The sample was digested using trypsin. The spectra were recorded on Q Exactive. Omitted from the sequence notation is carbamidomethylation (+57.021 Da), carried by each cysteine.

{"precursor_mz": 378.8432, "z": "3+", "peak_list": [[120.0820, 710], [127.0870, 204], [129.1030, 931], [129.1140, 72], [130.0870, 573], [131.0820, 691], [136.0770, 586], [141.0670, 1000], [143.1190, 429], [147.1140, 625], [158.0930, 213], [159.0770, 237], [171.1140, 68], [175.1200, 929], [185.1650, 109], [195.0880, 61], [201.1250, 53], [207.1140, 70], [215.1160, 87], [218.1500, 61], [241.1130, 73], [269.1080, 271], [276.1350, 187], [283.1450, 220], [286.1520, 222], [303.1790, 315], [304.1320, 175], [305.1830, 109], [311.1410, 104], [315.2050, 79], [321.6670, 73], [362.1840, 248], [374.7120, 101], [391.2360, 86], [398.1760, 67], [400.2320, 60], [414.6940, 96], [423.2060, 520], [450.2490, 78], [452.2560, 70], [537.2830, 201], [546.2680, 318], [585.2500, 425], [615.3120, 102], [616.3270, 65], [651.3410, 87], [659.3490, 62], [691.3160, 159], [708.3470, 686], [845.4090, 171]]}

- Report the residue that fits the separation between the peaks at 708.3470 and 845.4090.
  The interval measures 137.0620 and matches histidine (H), residue mass 137.0589.

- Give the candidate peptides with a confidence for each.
  SAMHGNSFQR
ID confidence: firm

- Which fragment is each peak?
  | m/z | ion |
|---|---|
| 120.08 | immonium F |
| 129.11 | immonium R |
| 131.08 | a2 |
| 141.07 | b2-H2O |
| 158.09 | y1-NH3 |
| 159.08 | b2 |
| 175.12 | y1 |
| 195.09 | internal-HG |
| 241.11 | internal-MH-CO |
| 269.11 | internal-MH |
| 276.14 | internal-FQ |
| 286.15 | y2-NH3 |
| 303.18 | y2 |
| 414.69 | y7-NH3++ |
| 423.21 | y7++ |
| 450.25 | y3 |
| 537.28 | y4 |
| 691.32 | y6-NH3 |
| 708.35 | y6 |
| 845.41 | y7 |

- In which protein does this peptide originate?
  Villin-4 (VLN4, O65570), residues 724 to 733; it is shared, with other genes numbering 1.

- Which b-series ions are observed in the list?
  b2.

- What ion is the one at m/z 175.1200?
  The m/z 175.1200 peak is y1, meaning the last residue (R), charge 1+.